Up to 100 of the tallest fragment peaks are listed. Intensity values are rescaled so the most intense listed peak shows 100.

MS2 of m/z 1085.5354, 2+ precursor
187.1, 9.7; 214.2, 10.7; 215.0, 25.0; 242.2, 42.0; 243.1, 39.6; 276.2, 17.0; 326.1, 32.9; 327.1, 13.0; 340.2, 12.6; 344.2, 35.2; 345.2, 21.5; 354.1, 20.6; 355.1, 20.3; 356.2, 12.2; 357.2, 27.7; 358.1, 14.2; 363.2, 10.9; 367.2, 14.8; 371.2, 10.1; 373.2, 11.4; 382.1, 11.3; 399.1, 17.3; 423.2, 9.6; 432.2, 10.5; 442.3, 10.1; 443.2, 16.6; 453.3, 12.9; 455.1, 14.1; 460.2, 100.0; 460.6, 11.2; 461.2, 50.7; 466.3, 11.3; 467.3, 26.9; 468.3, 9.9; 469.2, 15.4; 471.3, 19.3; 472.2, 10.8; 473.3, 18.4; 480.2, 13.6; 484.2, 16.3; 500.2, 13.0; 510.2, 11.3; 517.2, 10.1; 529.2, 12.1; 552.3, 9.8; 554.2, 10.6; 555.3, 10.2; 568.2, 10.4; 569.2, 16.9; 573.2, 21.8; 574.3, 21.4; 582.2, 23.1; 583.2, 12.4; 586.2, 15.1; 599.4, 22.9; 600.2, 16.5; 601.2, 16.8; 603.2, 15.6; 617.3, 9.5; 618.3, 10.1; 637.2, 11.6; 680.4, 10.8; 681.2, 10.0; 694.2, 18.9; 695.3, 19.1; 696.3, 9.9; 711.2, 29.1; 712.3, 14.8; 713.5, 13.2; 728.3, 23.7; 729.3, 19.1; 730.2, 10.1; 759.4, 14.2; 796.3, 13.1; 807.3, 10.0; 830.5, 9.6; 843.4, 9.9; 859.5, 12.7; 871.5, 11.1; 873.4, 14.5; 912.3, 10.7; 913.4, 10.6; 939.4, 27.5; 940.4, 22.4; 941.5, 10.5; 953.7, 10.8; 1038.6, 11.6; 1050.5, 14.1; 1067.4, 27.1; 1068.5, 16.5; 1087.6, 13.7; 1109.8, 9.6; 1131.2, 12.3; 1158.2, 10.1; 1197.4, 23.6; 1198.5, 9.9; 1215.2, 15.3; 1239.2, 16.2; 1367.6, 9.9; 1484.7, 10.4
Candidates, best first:
#1 LQLELDC[Carbamidomethyl]TIPNNC[Carbamidomethyl]NQPIK, 99%
Mods: carbamidomethylation on C7 and carbamidomethylation on C13 | Elemental formula: C91H152N26O31S2 | Share of listed intensity explained: 16% | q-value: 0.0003 | From protein: Protein-export membrane protein SecF (secF, Q10UU5) | Residues: 52-69 | Precursor neutral mass: 2169.056 Da | Order not shown by the fragments: L1-Q2, L3-E4, L5-T8, I9-N11, N14-Q15, P16-K18
Peak labels:
y3 +PIK	357.2
y5 +NQ	599.4
y6 +C[Carbamidomethyl]	759.4
y7 +N	873.4
y10 +IPN	1197.4
b2 +LQ	242.2
b4 +LE	484.2
y3-NH3	340.2
b4-H2O	466.3
b6-NH3	695.3
a2	214.2
b4-NH3 or y4-H2O	467.3
b6-NH3 M+1	696.3
y10 M+1	1198.5

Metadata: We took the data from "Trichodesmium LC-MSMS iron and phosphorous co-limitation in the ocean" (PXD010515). This one is from Trichodesmium erythraeum IMS101. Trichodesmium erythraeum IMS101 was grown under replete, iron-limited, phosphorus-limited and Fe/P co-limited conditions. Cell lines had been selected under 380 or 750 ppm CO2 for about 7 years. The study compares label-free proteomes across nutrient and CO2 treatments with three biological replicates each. Recorded for this sample: strain: IMS101. The protease here was trypsin. The instrument was Orbitrap Fusion. Fragments were measured at unit resolution, so match them within 0.5 m/z.